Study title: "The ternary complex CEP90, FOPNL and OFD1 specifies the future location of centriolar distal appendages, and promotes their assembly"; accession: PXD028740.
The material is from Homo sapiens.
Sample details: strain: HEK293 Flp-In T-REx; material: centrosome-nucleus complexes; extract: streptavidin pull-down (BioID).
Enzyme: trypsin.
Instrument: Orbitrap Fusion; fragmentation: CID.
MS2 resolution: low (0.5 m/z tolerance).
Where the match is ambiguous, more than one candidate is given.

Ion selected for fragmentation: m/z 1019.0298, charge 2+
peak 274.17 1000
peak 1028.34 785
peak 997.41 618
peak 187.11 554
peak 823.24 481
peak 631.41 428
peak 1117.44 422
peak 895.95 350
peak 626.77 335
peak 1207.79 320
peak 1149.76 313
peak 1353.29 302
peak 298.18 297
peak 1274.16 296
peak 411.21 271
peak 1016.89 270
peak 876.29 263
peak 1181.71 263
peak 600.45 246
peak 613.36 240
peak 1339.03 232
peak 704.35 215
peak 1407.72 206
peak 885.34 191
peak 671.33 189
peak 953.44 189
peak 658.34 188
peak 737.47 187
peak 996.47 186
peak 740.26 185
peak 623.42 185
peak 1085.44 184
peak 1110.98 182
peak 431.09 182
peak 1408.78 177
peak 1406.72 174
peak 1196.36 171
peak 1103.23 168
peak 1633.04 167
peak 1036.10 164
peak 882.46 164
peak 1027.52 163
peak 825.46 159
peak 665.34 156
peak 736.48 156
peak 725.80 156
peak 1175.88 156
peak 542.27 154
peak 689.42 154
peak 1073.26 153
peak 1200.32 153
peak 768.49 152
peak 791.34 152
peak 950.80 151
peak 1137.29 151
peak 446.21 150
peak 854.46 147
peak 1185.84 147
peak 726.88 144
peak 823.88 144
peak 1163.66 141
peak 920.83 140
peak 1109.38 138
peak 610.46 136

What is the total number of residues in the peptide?
It contains 19 residues.

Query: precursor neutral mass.
Result 2036.045 Da; calc: (m/z − 1.00728) × 2.

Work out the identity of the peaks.
- 187.11: y(2) +PA
- 274.17: y(3) +S
- 631.41: y(6) +PLF
- 1085.44: y(10)
- 298.18: b(3) +AIL
- 411.21: b(4) +L
- 623.42: b(6) +PD
- 736.48: b(7) +L
- 823.24: b(8) +S
- 1163.66: b(11) +EPN
- 1406.72: b(13) +NE
- 613.36: y(6)-18

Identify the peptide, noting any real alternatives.
AILLPDLSEPNNEPLFSPA
Probability correct: 99%